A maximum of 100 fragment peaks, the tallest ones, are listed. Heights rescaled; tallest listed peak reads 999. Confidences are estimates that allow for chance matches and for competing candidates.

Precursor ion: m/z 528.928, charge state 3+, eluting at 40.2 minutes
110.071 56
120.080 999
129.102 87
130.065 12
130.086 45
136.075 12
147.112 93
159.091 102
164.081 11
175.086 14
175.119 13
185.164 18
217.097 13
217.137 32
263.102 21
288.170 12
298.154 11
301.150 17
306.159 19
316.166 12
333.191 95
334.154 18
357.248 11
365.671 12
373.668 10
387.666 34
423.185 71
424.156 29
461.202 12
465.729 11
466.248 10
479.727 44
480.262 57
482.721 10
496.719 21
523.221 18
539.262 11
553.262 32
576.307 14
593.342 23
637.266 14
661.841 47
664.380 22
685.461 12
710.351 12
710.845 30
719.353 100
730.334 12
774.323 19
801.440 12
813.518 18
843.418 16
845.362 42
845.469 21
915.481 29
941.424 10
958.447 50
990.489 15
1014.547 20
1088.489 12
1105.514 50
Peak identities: 110.071 -> imm H, 120.080 -> imm F, 129.102 -> y1-H2O, 130.086 -> y1-NH3, 147.112 -> y1, 159.091 -> imm W, 263.102 -> b2, 306.159 -> FW-CO internal, 316.166 -> y2-NH3, 333.191 -> y2, 334.154 -> FW internal, 461.202 -> b9++, 480.262 -> y3, 496.719 -> b10++, 553.262 -> b11++, 576.307 -> y9++, 593.342 -> y4, 661.841 -> y12++, 664.380 -> y5, 719.353 -> y13++, 801.440 -> y6, 915.481 -> y7, 1014.547 -> y8, 1088.489 -> b11-NH3, 1105.514 -> b11
Rank 1: FN[Deamidated]GGGHVNHAIFWK 99%
Molecular formula: C75H101N21O18; Explained intensity: 74%; Backbone bonds with an ion: 11 of 13; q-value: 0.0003; Stretches of unproven order: none

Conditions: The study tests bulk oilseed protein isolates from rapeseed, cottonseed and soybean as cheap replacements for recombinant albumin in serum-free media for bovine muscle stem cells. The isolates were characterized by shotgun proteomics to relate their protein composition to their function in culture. Experimental condition: organism: Brassica napus; material: rapeseed protein isolate; extract: alkaline extraction, acid precipitation, soluble at pH 7.2, ultrafiltration 3 kDa. The peptides result from digestion with trypsin. Acquired on Orbitrap Exploris 480 with HCD.